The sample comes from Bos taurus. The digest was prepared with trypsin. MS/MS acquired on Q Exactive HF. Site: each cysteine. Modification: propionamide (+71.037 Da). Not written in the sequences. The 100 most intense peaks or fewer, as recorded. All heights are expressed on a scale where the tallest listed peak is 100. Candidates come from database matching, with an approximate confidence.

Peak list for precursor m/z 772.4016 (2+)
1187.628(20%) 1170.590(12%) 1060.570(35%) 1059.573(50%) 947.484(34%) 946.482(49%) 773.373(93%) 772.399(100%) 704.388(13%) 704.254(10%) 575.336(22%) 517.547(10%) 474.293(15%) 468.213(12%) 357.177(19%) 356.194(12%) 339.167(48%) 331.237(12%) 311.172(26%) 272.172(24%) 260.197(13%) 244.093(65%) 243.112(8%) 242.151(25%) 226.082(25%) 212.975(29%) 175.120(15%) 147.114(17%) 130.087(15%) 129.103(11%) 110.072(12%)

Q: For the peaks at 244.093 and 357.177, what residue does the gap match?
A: The separation is 113.084, consistent with leucine or isoleucine (L/I) at residue mass 113.084.

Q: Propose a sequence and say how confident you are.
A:
  ENLQLNQETE(me)AIK, 90%

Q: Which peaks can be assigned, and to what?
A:
129.103: y_1-H2O
130.087: y_1-NH3
147.114: y_1
226.082: b_2-H2O
242.151: int LQ
244.093: b_2
260.197: y_2
331.237: y_3
339.167: b_3-H2O
356.194: int NLQ
357.177: b_3
468.213: b_4-NH3
474.293: y_4
575.336: y_5
704.388: y_6
772.399: precursor 2+
946.482: y_8
947.484: y_8 isotope
1059.573: y_9
1060.570: y_9 isotope
1170.590: y_10-NH3
1187.628: y_10

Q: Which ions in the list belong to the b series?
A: b2 and b3.

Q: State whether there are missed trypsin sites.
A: No missed sites.